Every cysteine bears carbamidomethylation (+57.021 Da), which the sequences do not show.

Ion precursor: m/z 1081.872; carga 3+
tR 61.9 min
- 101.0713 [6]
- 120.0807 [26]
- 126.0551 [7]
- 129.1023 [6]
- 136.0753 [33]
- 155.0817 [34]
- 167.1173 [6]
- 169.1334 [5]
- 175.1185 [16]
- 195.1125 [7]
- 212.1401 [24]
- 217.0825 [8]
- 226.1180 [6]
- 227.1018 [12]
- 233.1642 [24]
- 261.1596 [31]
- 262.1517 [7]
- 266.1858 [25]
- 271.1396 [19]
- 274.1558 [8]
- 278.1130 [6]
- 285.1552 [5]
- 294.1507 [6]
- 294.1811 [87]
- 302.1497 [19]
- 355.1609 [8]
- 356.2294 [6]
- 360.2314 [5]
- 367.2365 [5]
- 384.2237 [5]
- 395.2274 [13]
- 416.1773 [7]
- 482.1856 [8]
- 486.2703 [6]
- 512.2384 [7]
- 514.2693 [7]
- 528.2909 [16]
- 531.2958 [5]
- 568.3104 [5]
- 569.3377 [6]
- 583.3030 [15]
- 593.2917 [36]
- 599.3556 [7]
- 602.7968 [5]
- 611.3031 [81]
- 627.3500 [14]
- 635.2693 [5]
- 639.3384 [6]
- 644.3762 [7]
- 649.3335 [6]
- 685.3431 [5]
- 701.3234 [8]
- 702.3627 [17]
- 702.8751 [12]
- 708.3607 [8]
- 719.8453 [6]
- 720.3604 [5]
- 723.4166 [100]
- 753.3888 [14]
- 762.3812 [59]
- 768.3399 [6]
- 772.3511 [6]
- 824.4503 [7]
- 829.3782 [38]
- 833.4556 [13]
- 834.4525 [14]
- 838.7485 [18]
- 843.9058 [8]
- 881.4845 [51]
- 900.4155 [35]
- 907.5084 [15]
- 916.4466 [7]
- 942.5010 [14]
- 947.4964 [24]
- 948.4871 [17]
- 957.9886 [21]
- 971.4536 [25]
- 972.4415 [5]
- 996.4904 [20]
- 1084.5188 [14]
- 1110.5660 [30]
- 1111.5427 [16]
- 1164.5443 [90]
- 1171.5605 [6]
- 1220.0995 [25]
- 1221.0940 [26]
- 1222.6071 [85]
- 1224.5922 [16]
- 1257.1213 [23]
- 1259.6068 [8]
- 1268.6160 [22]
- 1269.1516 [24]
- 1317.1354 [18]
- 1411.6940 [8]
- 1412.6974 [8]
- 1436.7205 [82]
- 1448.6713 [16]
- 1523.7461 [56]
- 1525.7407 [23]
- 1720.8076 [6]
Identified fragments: 175.1185 [y1 +R], 262.1517 [y2 +S], 569.3377 [y5 +PPI], 723.4166 [y7 +PG], 824.4503 [y8 +T], 881.4845 [y9 +G], 1222.6071 [y12 +PEN(deam)], 685.3431 [y13^2 +F], 1523.7461 [y15 +PG], 762.3812 [y15^2], 843.9058 [y16^2 +Y], 1171.5605 [y22^2], 1220.0995 [y23^2 +P], 1268.6160 [y24^2 +P], 1317.1354 [y25^2 +P], 217.0825 [b2 +SE], 512.2384 [b5 +TPP], 611.3031 [b6 +V], 708.3607 [b7 +P], 1259.6068 [b12], 602.7968 [y12-H2O^2], 593.2917 [b6-H2O], 294.1811 [PPV internal], 302.1497 [PGF internal], 395.2274 [TPPV internal], 486.2703 [PPPPP internal], 568.3104 [PPPYL internal], 649.3335 [PPPPPY internal], 120.0807 [imm(F)], 136.0753 [imm(Y)]
Best candidate: SETPPVPPPPPYLANYPGFPEN(deam)GTPGPPISR, fairly confident
Modifications: deamidation on N22 | Elemental formula: C151H219N35O45 | Explained intensity: 43% | Protein: Protein PRRC2A (Prrc2a, Q7TSC1) | Stretches of unproven order: S1-E2, T3-P5, P10-Y12, L13-N15, P17-G18, P20-N22, P25-G26, P27-I29

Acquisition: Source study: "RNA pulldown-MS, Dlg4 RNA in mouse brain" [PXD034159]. Taxon: Mus musculus. Digestion protease: trypsin. What were the spectra measured on? Q Exactive HF.